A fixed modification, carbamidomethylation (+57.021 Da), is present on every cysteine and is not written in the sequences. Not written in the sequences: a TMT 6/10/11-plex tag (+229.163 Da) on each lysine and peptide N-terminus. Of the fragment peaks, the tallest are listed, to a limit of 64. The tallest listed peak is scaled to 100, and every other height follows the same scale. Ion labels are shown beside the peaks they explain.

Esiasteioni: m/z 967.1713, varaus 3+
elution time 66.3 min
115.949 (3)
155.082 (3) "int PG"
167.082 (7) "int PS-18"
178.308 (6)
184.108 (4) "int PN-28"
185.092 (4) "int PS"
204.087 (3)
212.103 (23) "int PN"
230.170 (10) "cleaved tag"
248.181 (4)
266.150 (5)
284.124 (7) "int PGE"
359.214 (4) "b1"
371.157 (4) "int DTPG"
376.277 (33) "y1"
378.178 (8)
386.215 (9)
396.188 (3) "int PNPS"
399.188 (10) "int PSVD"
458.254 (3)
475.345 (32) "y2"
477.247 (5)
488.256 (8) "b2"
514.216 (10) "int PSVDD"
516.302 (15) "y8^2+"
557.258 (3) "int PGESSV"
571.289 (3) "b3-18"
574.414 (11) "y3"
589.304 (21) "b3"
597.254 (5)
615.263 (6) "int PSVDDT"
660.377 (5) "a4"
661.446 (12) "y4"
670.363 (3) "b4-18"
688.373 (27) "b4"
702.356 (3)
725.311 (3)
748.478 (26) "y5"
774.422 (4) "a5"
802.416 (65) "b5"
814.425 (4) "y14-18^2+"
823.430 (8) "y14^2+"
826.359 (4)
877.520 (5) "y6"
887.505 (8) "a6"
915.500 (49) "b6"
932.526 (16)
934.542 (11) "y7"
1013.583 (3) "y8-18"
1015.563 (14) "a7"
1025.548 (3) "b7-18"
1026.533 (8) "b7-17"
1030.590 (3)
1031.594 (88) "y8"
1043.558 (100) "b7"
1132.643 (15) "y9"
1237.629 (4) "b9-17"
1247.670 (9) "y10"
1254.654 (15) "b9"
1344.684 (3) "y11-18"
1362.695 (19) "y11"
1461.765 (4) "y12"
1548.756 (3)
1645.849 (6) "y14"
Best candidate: EETVNLQPNPSVDDTPGESSVVK
Confidence: confident
Molecular formula: C118[13C]8H205N29[15N]2O46
Calculated mass: 2898.4864 Da
Mass error: +2.0 ppm
Matched intensity: 90%

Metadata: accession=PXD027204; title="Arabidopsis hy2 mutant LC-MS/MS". The biological material was derived from Arabidopsis thaliana. The sample: strain: Col-4; material: seedlings; genotype: wild type; medium: half-strength Murashige and Skoog, 1% sucrose, agar; fraction: 5. The proteins were cleaved with trypsin. Instrument and fragmentation method: Orbitrap Fusion Lumos, HCD.